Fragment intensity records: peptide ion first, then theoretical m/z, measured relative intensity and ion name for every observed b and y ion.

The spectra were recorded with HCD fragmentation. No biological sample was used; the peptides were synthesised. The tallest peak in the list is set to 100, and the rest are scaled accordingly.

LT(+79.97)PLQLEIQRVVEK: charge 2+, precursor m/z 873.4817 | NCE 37
147.113(23%) <y1>
276.155(21%) <y2>
295.105(9%) <b2>
375.224(17%) <y3>
621.364(15%) <y10^2+>
630.393(14%) <y5>
726.433(46%) <y12^2+>
758.452(27%) <y6>
871.536(41%) <y7>
1000.579(85%) <y8>
1113.663(100%) <y9>
1241.721(79%) <y10>
1354.805(37%) <y11>
1451.858(15%) <y12>

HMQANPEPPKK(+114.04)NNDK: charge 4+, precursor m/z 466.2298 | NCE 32
147.113(4%) <y1>
234.605(1%) <b4^2+>
262.140(2%) <y2>
269.107(19%) <b2>
291.626(4%) <b5^2+>
340.153(1%) <b6^2+>
376.183(1%) <y3>
397.165(18%) <b3>
427.558(6%) <y10^3+>
430.733(2%) <y6^2+>
468.202(18%) <b4>
479.259(17%) <y7^2+>
490.226(2%) <y4>
527.786(100%) <y8^2+>
582.245(37%) <b5>
592.307(1%) <y9^2+>
640.833(9%) <y10^2+>
732.363(4%) <y5>
733.373(1%) <y12^2+>
860.458(3%) <y6>
957.511(10%) <y7>
1054.564(7%) <y8>

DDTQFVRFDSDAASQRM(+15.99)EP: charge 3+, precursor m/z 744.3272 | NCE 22
116.071(67%) <y1>
231.061(11%) <b2>
245.113(3%) <y2>
332.109(12%) <b3>
338.658(3%) <y5^2+>
382.174(21%) <y6^2+>
392.149(4%) <y3>
417.692(15%) <y7^2+>
431.706(2%) <b7^2+>
453.211(8%) <y8^2+>
460.167(9%) <b4>
510.724(3%) <y9^2+>
548.250(18%) <y4>
554.240(4%) <y10^2+>
562.754(6%) <b9^2+>
606.270(6%) <b10^2+>
607.236(13%) <b5>
611.754(1%) <y11^2+>
663.784(30%) <b11^2+>
676.308(22%) <y5>
685.288(13%) <y12^2+>
699.302(49%) <b12^2+>
706.304(38%) <b6>
734.821(35%) <b13^2+>
763.340(91%) <y6>
778.337(11%) <b14^2+>
812.873(15%) <y14^2+>
834.377(36%) <y7>
842.366(3%) <b15^2+>
862.405(7%) <b7>
886.407(35%) <y15^2+>
905.415(9%) <y8>
920.416(7%) <b16^2+>
950.436(13%) <y16^2+>
993.934(18%) <b17^2+>
1000.960(7%) <y17^2+>
1009.474(5%) <b8>
1020.441(4%) <y9>
1058.474(100%) <y18^2+>
1107.474(5%) <y10>
1124.501(6%) <b9>
1211.533(2%) <b10>
1222.500(1%) <y11>
1326.560(6%) <b11>
1397.597(6%) <b12>
1468.634(4%) <b13>

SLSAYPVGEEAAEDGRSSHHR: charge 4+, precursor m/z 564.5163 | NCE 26
175.119(2%) <y1>
201.123(18%) <b2>
288.155(3%) <b3>
359.193(2%) <b4>
408.194(1%) <y11^3+>
418.715(6%) <y7^2+>
476.229(3%) <y8^2+>
513.229(3%) <y14^3+>
522.256(4%) <b5>
540.750(6%) <y9^2+>
546.252(2%) <y15^3+>
576.269(16%) <y10^2+>
578.603(100%) <y16^3+>
611.787(19%) <y11^2+>
619.309(3%) <b6>
632.958(43%) <y17^3+>
676.309(17%) <y12^2+>
685.647(4%) <y19^3+>
740.830(5%) <y13^2+>
769.341(45%) <y14^2+>
818.875(11%) <y15^2+>
867.401(61%) <y16^2+>
948.933(4%) <y17^2+>

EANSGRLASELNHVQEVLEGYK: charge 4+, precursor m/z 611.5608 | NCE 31
147.113(14%) <y1>
201.087(10%) <b2>
367.198(29%) <y3>
496.240(21%) <y4>
579.283(3%) <b16^3+>
601.314(31%) <y10^2+>
609.324(33%) <y5>
610.320(3%) <y16^3+>
658.336(24%) <y11^2+>
662.353(4%) <y17^3+>
681.360(66%) <y18^3+>
708.393(16%) <y6>
710.371(100%) <y19^3+>
714.878(31%) <y12^2+>
748.385(81%) <y20^3+>
766.377(5%) <b21^3+>
772.064(27%) <y21^3+>
779.399(24%) <y13^2+>
822.915(83%) <y14^2+>
837.435(19%) <y7>
858.434(17%) <y15^2+>
965.494(55%) <y8>
1064.562(23%) <y9>
1201.621(3%) <y10>

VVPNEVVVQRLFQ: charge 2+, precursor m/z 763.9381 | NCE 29
147.076(20%) <y1>
199.144(10%) <b2>
294.145(15%) <y2>
407.229(2%) <y3>
539.282(19%) <b5>
563.330(13%) <y4>
638.351(9%) <b6>
664.870(100%) <y11^2+>
691.389(21%) <y5>
714.404(3%) <y12^2+>
737.419(2%) <b7>
790.457(38%) <y6>
889.525(53%) <y7>
988.594(23%) <y8>
1117.636(16%) <y9>
1120.647(2%) <b10>
1231.679(10%) <y10>
1233.731(4%) <b11>
1328.732(26%) <y11>
1380.800(3%) <b12>